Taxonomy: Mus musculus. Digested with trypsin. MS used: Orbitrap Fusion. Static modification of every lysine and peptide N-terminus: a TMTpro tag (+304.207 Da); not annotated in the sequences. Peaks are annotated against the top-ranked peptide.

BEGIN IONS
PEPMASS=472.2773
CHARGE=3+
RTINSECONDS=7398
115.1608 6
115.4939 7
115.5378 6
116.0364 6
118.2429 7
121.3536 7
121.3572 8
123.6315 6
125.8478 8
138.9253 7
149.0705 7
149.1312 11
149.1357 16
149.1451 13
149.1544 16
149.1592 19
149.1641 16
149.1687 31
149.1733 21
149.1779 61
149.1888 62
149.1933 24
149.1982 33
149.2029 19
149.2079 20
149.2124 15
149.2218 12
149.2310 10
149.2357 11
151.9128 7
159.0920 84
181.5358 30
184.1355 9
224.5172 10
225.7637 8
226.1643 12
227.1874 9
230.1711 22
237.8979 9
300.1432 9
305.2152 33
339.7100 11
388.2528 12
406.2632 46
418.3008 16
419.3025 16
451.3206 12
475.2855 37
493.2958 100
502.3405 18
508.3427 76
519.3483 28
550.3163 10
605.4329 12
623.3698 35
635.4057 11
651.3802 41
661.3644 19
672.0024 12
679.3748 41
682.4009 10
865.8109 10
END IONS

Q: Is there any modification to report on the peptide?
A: The answer is no.

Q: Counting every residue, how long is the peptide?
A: It has 7 residues.

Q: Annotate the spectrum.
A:
y1 451.3206
y1++ 226.1643
y2 508.3427
y3 623.3698
b1 406.2632
b2 493.2958
b3 679.3748
b2-H2O 475.2855
b3-H2O 661.3644
a3 651.3802
imm. W 159.0920
intact tag 305.2152

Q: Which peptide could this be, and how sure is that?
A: TSWLDGK 0.95

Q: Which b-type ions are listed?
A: b1, b2 and b3.

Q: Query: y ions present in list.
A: y1, y2 and y3.

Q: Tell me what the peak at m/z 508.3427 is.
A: That's y2 at m/z 508.3427, in other words the last 2 residues (GK), charge 1+.